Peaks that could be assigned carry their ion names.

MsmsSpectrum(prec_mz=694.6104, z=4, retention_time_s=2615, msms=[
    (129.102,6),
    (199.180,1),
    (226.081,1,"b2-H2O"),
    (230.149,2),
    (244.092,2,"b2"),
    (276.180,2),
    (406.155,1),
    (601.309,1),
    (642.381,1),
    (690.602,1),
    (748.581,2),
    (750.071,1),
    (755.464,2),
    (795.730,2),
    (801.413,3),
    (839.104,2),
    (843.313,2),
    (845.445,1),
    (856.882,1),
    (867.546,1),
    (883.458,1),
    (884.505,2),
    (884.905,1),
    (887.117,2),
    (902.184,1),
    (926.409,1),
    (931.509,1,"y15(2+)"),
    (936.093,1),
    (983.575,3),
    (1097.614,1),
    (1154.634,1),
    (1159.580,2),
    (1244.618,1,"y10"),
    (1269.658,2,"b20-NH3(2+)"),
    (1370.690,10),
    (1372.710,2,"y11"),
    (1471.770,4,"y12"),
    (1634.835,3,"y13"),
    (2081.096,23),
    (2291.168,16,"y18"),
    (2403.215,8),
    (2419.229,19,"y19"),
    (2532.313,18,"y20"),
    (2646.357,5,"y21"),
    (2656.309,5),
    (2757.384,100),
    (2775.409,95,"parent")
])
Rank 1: ENIQNEWKVYVKKPLDREERDS
P(correct): 90%
Molecular formula: C121H191N35O40
Monoisotopic mass: 2774.3988 Da
Cleavages seen: 9 of 21
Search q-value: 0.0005
Protein match: FAT atypical cadherin 1 (FAT1, A0A3Q1M5W5)
Species: Bos taurus

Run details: The sample under study is from Bos taurus. No digest: the peptides were measured without adding a protease.